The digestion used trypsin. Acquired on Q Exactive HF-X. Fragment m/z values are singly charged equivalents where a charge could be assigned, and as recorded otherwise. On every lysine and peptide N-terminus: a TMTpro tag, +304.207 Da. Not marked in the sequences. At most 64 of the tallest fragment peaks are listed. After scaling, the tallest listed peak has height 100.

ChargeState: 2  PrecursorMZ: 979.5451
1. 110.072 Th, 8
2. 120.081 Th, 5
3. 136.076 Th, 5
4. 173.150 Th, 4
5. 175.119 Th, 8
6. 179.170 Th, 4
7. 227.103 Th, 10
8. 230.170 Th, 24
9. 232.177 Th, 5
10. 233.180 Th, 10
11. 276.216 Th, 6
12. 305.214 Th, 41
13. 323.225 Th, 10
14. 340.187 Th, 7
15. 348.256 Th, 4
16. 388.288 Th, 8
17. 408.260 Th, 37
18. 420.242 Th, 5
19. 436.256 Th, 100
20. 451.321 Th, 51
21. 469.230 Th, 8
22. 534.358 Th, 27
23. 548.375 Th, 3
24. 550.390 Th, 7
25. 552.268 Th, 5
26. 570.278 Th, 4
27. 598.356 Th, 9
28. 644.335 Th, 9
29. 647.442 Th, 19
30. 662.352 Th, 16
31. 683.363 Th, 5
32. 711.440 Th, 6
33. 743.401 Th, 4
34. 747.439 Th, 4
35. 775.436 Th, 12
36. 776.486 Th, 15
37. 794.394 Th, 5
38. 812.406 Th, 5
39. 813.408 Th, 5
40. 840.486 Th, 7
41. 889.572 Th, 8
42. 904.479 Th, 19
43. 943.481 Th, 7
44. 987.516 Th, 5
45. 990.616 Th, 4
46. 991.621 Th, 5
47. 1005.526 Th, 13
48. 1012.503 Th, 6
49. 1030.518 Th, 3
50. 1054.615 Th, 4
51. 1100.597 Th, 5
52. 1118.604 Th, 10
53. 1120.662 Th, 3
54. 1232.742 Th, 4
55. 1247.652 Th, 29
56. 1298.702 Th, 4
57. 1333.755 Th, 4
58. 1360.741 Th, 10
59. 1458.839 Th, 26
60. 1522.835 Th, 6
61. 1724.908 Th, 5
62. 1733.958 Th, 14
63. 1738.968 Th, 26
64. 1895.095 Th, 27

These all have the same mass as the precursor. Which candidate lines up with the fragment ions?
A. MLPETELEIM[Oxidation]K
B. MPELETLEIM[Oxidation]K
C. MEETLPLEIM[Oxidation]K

Option B, MPELETLEIM[Oxidation]K. The number of matched b and y ions is 11 for A, 14 for B and 10 for C.

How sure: almost certain
Annotation: b1 (436.256), y1 (451.321), cleaved tag (305.214), a1 (408.260), b8 (1247.652), y2-CH4SO (534.358), y10-CH4SO (1458.839), y3-CH4SO (647.442), b5 (904.479), b3 (662.352), y4-CH4SO (776.486), b6 (1005.526), b4 (775.436), b7 (1118.604), int(PE) (227.103), b9 (1360.741), b3-H2O (644.335), y2 (598.356), y5-CH4SO (889.572), int(PELE) (469.230), y4 (840.486), int(PEL) (340.187), y10 (1522.835), y3 (711.440), b7-H2O (1100.597), b6-H2O (987.516), int(PELETL) (683.363), y6-CH4SO+i (991.621), y6-CH4SO (990.616), int(PELET) (570.278), a4 (747.439), y6 (1054.615), y8-CH4SO (1232.742)